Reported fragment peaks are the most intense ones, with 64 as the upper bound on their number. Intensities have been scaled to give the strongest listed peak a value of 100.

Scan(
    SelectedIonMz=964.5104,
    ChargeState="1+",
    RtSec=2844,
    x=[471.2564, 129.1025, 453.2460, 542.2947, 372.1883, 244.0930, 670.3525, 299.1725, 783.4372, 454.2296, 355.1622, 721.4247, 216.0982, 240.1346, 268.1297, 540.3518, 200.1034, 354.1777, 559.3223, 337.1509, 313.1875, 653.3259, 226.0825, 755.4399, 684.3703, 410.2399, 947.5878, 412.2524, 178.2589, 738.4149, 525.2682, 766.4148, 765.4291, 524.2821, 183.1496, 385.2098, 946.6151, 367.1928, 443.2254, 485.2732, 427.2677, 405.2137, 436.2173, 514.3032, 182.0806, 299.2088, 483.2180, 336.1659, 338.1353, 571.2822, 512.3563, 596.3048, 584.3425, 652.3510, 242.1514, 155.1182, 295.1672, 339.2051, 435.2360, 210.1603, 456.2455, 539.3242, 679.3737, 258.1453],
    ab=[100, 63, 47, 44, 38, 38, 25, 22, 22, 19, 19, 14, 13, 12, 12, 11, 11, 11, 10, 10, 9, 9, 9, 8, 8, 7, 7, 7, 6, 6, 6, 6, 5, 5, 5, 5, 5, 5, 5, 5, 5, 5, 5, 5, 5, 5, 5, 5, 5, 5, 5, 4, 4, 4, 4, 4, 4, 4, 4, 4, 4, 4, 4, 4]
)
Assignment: NEKVAQLY
Probability: 0.99
Mods: none; Precursor error: +0.6 ppm; Intensity explained: 64%; Protein: Lanosterol 14-alpha demethylase (CYP51A1, Q16850); Protein positions: 226-233; Protein's organism: Homo sapiens; Residues the ladder does not order: N1-E2
Ion assignments: b4 at 471.2564, b4-H2O at 453.2460, b5 at 542.2947, b3 at 372.1883, b2 at 244.0930, b6 at 670.3525, internal VAQ at 299.1725, b7 at 783.4372, b4-NH3 at 454.2296, y6 at 721.4247, a2 at 216.0982, internal EK-H2O at 240.1346, internal AQ at 200.1034, internal AQL at 313.1875, b6-NH3 at 653.3259, a7 at 755.4399, internal VAQL at 412.2524, b5-NH3 at 525.2682, b7-NH3 at 766.4148, b7-H2O at 765.4291, b5-H2O at 524.2821, internal KVAQ at 427.2677, y3-H2O at 405.2137, y1 at 182.0806, internal KVA at 299.2088, internal QL at 242.1514, y2 at 295.1672, internal EK at 258.1453

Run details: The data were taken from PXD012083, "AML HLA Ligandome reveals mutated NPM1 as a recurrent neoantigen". Organism: Homo sapiens. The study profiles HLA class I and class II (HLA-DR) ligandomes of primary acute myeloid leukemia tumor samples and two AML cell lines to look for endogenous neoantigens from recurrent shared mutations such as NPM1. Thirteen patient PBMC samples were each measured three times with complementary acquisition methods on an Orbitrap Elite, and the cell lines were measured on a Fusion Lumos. Sample conditions: clinical group: acute myeloid leukemia; extract: HLA-bound peptides (immunoprecipitation). Digestion enzyme: none used. The method of fragmentation was HCD.